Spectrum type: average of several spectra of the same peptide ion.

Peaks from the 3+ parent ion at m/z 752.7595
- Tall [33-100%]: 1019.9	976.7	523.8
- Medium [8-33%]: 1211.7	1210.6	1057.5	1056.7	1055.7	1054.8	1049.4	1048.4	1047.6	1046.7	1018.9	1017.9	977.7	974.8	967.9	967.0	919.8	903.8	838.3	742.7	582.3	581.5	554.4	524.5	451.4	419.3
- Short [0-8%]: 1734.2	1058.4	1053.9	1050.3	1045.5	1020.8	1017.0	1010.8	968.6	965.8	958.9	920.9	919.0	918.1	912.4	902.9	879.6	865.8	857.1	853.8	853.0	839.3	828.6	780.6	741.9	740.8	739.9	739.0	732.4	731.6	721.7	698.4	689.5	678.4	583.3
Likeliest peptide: [+304.2054]-NYPTVSEDYK[+304.2054]K[+304.2054]
Chance of being right: 99%
PTMs: an iTRAQ 8-plex tag on the N-terminus, an iTRAQ 8-plex tag on K10 and an iTRAQ 8-plex tag on K11; Molecular formula: C81[13C]21H162N23[15N]3O30; Calculated monoisotopic mass: 2255.2566 Da; Cleavages seen: 7 of 10; Protein's organism: Arabidopsis thaliana; Order not shown by the fragments: P3-T4, S6-E7, Y9-K10
Fragment matches:
523.8 → y3++
838.3 → y9++
1210.6 → b8
1046.7 → y3
582.3 → b2
451.4 → y1
1047.6 → y3 isotope
919.8 → y10++
581.5 → y4++
1211.7 → b8 isotope
903.8 → b10++
419.3 → b1
554.4 → a2
879.6 → b5
583.3 → b2 isotope
739.0 → y7++
678.4 → b9-H2O++
865.8 → y2-H2O
689.5 → y6++

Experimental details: The sample was taken from Arabidopsis thaliana. For these spectra the fragmentation method was CID. Expect fragment mass errors of up to 0.5 m/z.